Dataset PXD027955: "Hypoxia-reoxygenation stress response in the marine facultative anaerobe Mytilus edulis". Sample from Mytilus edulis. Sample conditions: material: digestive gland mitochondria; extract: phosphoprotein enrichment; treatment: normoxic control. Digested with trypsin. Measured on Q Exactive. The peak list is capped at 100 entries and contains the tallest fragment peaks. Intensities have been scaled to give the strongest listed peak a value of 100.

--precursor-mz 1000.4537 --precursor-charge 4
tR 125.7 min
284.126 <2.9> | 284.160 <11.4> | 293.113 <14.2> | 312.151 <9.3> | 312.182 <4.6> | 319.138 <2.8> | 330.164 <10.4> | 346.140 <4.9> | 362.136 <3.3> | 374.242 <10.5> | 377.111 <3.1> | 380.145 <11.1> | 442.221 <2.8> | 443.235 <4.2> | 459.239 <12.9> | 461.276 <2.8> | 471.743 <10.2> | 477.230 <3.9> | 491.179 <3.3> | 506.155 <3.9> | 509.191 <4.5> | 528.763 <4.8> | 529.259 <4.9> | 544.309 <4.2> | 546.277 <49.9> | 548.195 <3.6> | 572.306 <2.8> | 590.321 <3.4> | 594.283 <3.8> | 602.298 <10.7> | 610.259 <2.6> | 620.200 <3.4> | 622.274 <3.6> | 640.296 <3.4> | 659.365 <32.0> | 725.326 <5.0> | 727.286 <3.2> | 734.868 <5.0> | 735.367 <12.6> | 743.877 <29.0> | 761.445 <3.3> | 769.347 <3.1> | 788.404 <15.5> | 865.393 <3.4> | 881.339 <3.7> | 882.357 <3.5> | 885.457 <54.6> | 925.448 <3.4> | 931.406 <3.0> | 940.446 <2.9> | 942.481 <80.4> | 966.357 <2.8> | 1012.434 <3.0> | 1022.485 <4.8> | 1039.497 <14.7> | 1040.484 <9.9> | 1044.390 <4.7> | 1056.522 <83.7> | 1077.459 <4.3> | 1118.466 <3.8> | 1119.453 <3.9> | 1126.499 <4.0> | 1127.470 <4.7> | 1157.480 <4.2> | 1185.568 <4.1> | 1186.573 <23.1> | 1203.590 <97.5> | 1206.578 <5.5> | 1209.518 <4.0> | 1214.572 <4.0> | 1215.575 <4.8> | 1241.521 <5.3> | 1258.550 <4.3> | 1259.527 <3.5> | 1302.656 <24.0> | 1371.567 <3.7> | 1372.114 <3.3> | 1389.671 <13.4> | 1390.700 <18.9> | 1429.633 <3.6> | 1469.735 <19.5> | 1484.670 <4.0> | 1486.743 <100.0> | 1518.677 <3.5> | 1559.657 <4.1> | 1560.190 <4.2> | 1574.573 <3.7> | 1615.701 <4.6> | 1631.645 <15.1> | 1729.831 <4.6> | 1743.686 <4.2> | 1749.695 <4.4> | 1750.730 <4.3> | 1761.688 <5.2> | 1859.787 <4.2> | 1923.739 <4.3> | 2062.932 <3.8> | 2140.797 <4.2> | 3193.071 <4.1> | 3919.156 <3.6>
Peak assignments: [(312.182, "y2"), (459.239, "y3"), (546.277, "y4"), (659.365, "y5"), (788.404, "y6"), (885.457, "y7"), (443.235, "y7^2+"), (942.481, "y8"), (471.743, "y8^2+"), (1056.522, "y9"), (528.763, "y9^2+"), (1203.590, "y10"), (602.298, "y10^2+"), (1302.656, "y11"), (1486.743, "y13"), (743.877, "y13^2+"), (1729.831, "y15"), (374.242, "b3"), (461.276, "b4"), (590.321, "b5"), (442.221, "y3-NH3"), (925.448, "y8-NH3"), (1039.497, "y9-NH3"), (1185.568, "y10-H2O"), (1186.573, "y10-NH3"), (734.868, "y13-H2O^2+"), (572.306, "b5-H2O"), (735.367, "b6-H2O"), (284.126, "GPE internal"), (284.160, "PSV internal"), (293.113, "EY internal"), (319.138, "FNG internal"), (330.164, "LSE internal"), (362.136, "SEY-H2O internal"), (377.111, "NDM(ox) internal"), (380.145, "SEY internal"), (477.230, "EISF internal"), (506.155, "DM(ox)NE internal"), (509.191, "SEYE internal")]
Proposed peptide: FLLSEYEGSTNDLHTWNDM(ox)NEPSVFNGPEISFHR
ID confidence: highly likely, 90%
Modified residues: oxidation on M19; Precursor error: +0.1 ppm; Explained intensity: 72%; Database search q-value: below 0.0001; Protein match: Glucosidase II subunit alpha (MEDL_10364, A0A8S3QER1)